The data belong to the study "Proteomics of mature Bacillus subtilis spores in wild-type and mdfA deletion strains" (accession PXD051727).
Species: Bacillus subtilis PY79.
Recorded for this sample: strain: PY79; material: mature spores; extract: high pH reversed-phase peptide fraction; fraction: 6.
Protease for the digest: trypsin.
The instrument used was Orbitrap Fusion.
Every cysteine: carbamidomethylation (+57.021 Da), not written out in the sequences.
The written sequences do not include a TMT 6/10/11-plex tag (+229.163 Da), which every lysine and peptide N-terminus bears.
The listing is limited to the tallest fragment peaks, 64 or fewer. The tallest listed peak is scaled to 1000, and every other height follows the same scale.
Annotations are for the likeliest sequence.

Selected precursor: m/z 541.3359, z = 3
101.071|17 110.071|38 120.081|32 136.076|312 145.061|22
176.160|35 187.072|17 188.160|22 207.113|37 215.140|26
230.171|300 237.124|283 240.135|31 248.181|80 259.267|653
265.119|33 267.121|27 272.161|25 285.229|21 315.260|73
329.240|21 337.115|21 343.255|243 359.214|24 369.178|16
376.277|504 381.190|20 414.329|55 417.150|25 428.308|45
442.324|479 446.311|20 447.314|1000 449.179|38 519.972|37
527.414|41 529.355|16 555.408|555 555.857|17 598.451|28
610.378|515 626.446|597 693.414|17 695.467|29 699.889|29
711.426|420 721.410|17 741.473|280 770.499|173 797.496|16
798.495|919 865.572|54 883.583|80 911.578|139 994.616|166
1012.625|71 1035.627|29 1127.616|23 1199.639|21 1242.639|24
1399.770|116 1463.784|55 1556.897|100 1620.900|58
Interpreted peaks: 376.28 (y1 +K); 447.31 (y2 +A); 610.38 (y3 +Y); 711.43 (y4 +T); 343.26 (b1 +L); 442.32 (b2 +V); 555.41 (b3 +L); 626.45 (b4 +A); 741.47 (b5 +D); 798.50 (b6 +G); 911.58 (b7 +I); 1012.63 (b8 +T); 693.41 (y4-18); 994.62 (b8-18); 315.26 (a1); 414.33 (a2); 527.41 (a3); 598.45 (a4); 770.50 (a6); 883.58 (a7); 187.07 (internal-AD); 215.14 (internal-IT); 237.12 (internal-TY-28); 265.12 (internal-TY); 272.16 (internal-GIT); 136.08 (imm. Y); 230.17 (whole tag)
Rank 1: LVLADGITYAK
Match confidence: 99%
Modifications: only the fixed ones
Elemental formula: C70[13C]8H130N14[15N]2O20
Monoisotopic mass: 1620.9856 Da
Error: +0.1 ppm
Matched intensity: 80%
Bond coverage: 10 of 10
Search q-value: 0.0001
Source protein: Probable cytosol aminopeptidase (pepA, O32106)
Residues: 348-358
Taxon: Bacillus subtilis
Residues whose order the peaks leave open: none